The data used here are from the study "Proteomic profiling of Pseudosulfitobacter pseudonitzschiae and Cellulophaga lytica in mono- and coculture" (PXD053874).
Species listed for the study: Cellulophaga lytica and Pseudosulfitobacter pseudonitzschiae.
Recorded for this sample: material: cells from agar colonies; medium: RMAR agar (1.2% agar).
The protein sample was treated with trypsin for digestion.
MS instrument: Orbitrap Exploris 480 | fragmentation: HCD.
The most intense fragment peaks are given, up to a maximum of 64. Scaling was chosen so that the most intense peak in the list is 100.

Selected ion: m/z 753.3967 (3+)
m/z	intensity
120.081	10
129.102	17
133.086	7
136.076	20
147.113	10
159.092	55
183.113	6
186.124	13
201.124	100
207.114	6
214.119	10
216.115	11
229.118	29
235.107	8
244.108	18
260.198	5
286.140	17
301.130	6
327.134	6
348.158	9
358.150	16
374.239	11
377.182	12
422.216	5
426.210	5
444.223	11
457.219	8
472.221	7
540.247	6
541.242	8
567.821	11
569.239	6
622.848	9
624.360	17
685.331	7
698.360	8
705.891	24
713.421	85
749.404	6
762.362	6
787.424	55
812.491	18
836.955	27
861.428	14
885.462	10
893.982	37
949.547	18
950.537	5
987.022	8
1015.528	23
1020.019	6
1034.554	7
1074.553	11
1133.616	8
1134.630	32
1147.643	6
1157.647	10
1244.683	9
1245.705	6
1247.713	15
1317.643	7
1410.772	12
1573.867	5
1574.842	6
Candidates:
1) DLGWNVYYLGQHVPLENLK (99%)
Theoretical neutral mass: 2257.1532 Da
Precursor mass error: +6.7 ppm
Protein match: Regulatory protein MerR (Celly_0456, F0R9G9)
Order not shown by the fragments: D1-L2, G10-Q11, P14-E16
Peak annotations: 129.102 y1-18, 136.076 Imm-Y, 147.113 y1, 159.092 Imm-W, 186.124 int(NV-28), 201.124 a2, 214.119 int(NV), 216.115 int(GW-28), 229.118 b2, 244.108 int(GW), 260.198 y2, 286.140 b3, 301.130 int(WN), 327.134 int(YY), 358.150 int(GWN), 374.239 y3, 377.182 int(NVY), 422.216 int(GQHV), 444.223 a4, 457.219 int(GWNV), 472.221 b4, 540.247 int(NVYY), 567.821 y10(2+), 569.239 b5-17, 624.360 y11(2+), 685.331 b6, 705.891 y12(2+), 713.421 y6, 787.424 y13(2+), 812.491 y7, 836.955 y14(2+), 885.462 y15-17(2+), 893.982 y15(2+), 949.547 y8, 987.022 y16(2+), 1015.528 y17(2+), 1134.630 y10, 1247.713 y11, 1410.772 y12